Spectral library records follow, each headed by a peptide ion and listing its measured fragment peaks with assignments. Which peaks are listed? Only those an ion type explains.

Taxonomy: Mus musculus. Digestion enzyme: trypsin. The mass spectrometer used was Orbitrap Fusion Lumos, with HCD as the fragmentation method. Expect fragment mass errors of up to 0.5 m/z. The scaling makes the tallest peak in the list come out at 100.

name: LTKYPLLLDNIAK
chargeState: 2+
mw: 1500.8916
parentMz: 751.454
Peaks
996.66; 100 [y9]
129.04; 93 [y1-H2O]
506.33; 55 [b4]
997.65; 51 [y9 iso1]
1159.74; 32 [y10]
488.32; 22 [b4-H2O]
343.25; 21 [b3]
1160.78; 19 [y10 iso1]
644.56; 17 [y11²⁺]
507.31; 16 [b4 iso1]
498.99; 10 [y9²⁺]
478.26; 10 [a4]
786.51; 9 [y7]
215.22; 8 [b2]
187.16; 8 [a2]
218.19; 8 [y2]
580.43; 8 [y10²⁺]
445.38; 8 [y4]
147.14; 7 [y1]
673.38; 7 [y6]
695.03; 7 [y12²⁺]
325.25; 6 [b3-H2O]
1287.89; 5 [y11]
560.38; 5 [y5]
829.47; 4 [b7]
899.55; 4 [y8]
1171.79; 2 [b10]
1141.74; 2 [y10-H2O]
1172.75; 1 [b10 iso1]
1288.81; 1 [y11 iso1]
1355.89; 1 [b12]
1284.84; 1 [b11]
P(correct): 0.99